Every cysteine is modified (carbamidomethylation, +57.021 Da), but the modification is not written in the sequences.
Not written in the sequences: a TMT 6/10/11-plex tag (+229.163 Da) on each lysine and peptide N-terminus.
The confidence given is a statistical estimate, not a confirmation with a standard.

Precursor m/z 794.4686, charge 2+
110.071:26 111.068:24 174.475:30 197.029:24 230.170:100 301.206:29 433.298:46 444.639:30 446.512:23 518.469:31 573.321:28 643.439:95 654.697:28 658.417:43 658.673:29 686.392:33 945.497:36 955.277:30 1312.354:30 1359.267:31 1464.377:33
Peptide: ASQGIMQPLGK - 99%
Theoretical neutral mass: 1586.9220 Da | Error: +0.4 ppm | Matched intensity: 47% | Cleavages seen: 5 of 10 | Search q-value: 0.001 | From protein: Polyphosphoinositide phosphatase (FIG4, Q92562) | Observed mass: 1586.923 Da | Cleavage: one end was not made by the enzyme | Residues whose order the peaks leave open: S2-G4, M6-Q7, P8-L9, G10-K11
Fragment ions: 230.170: whole tag, 301.206: b1, 433.298: y2, 573.321: b4, 643.439: y4, 686.392: b5, 945.497: b7

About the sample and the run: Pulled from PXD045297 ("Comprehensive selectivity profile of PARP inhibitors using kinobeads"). The material is from Homo sapiens. Conditions of this sample: material: lysate mix of HEK293, K-562, HepG2 cells and placenta; method: kinobeads pull-down, TMT labelled. Cleavage enzyme: trypsin.